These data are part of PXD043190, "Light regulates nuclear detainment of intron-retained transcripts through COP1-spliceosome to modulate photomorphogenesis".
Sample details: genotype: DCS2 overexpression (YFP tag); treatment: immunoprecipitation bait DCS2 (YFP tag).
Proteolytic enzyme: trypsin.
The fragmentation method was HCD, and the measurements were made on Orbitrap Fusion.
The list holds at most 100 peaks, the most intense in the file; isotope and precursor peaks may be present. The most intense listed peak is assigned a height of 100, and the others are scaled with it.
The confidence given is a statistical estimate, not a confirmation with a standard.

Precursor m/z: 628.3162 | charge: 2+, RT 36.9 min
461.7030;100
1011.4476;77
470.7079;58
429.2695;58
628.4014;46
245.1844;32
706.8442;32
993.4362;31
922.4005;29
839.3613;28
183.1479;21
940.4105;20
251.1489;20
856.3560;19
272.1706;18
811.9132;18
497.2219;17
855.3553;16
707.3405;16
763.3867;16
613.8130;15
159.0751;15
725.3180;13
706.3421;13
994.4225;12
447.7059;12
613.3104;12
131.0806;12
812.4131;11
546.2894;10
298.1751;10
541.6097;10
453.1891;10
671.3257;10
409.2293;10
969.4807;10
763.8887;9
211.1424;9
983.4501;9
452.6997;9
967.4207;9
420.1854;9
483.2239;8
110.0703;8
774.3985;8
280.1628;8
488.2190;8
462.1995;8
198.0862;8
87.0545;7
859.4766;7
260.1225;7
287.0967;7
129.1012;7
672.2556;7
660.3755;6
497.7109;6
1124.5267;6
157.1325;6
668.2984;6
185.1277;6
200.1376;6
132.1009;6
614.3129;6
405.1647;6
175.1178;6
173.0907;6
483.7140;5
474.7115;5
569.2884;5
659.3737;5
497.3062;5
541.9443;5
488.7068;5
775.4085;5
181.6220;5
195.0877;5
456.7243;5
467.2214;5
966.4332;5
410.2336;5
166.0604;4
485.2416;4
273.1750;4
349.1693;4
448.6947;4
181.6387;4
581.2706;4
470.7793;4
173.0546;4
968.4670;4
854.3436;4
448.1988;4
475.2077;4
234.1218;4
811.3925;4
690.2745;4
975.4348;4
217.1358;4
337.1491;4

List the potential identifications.
IHSENSGNTAIL 99%

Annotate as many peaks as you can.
[(87.0545, "N immonium"), (110.0703, "H immonium"), (132.1009, "y1"), (157.1325, "internal-AI-CO"), (173.0907, "internal-TA"), (185.1277, "internal-AI"), (245.1844, "y2"), (251.1489, "b2"), (420.1854, "b8++"), (461.7030, "b9-H2O++"), (467.2214, "b4"), (470.7079, "b9++"), (497.2219, "b10-H2O++"), (497.7109, "b10-NH3++"), (581.2706, "b5"), (668.2984, "b6"), (725.3180, "b7"), (839.3613, "b8"), (922.4005, "b9-H2O"), (940.4105, "b9"), (983.4501, "a10"), (993.4362, "b10-H2O"), (994.4225, "b10-NH3"), (1011.4476, "b10"), (1124.5267, "b11")]

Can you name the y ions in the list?
y1 and y2.

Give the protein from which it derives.
Large ribosomal subunit protein uL10x (RPP0C, P57691), residues 67 to 78; number of other genes with the same peptide: 2.

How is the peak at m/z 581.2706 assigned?
For m/z 581.2706, the assignment is b5: the first 5 residues (IHSEN), charge 1+.